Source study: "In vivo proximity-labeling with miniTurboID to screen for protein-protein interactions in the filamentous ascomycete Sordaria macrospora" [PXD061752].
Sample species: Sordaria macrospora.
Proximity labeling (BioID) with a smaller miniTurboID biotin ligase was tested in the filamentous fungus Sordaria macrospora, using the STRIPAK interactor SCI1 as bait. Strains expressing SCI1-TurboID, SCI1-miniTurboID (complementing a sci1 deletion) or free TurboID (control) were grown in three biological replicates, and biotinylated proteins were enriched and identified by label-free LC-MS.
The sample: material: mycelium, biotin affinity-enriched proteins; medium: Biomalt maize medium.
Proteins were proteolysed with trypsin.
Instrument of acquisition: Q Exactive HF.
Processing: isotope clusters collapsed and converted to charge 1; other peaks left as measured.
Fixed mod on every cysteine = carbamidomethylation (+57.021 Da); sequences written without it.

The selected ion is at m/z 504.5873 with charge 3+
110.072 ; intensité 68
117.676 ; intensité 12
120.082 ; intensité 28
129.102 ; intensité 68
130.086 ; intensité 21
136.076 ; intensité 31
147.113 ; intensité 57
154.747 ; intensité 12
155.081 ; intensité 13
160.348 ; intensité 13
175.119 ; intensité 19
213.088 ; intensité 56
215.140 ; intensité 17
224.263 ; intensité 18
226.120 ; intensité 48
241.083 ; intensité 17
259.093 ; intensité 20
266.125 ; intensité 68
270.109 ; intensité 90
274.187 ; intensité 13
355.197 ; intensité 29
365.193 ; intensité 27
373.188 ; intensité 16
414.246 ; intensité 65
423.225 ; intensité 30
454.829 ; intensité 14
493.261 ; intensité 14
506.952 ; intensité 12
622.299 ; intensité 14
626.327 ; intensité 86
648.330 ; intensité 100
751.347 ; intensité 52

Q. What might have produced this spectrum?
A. HQVQEEIPQFEK, probability 99%

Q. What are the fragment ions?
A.
ion	m/z
y1	147.113
y3	423.225
y5	648.330
b2	266.125
b3	365.193
b4	493.261
b5	622.299
b6	751.347
y1-H2O	129.102
y1-NH3	130.086
internal PQ	226.120
internal EE-H2O	241.083
internal EE	259.093
internal PQF	373.188
immonium H	110.072
immonium F	120.082

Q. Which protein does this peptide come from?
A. Major facilitator superfamily (MFS) profile domain-containing protein (SMACR_08038, A0A8S8ZRH2), residues 16 to 27.

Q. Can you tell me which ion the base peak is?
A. m/z 648.330 corresponds to y5, i.e. the last 5 residues (PQFEK), charge 1+.

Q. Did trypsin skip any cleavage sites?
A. None.